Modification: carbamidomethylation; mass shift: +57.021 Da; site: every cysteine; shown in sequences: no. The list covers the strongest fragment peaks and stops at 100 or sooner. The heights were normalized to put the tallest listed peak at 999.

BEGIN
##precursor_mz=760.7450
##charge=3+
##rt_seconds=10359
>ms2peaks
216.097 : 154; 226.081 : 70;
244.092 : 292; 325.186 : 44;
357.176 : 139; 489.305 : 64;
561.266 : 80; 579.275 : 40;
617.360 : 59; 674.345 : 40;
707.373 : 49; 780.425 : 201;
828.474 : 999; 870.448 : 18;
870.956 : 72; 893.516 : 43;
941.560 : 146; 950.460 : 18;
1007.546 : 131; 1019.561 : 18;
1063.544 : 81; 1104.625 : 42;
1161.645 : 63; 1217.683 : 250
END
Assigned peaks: y4 489.305; y5 617.360; y6 780.425; y7 893.516; y8 1007.546; y10 1217.683; b2 244.092; b3 357.176; b8 950.460; b9 1063.544; b2-H2O 226.081; a2 216.097; int PLN 325.186
Candidate peptides: {"NELSSYKQLPLNLYQIQTK": "50%", "NELSSYKQLPINLYQIQTK": "50%"}
Measured neutral mass: 2279.213 Da

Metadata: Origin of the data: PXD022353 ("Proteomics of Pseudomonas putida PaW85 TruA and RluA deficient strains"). Source species: Pseudomonas putida KT2440. Conditions of this sample: strain: PaW85 (KT2440 isogenic); material: whole cells; genotype: wild type; medium: M9 glucose + casamino acids; time: mid-log phase. Digestion was done with trypsin. Spectra were acquired on LTQ Orbitrap XL.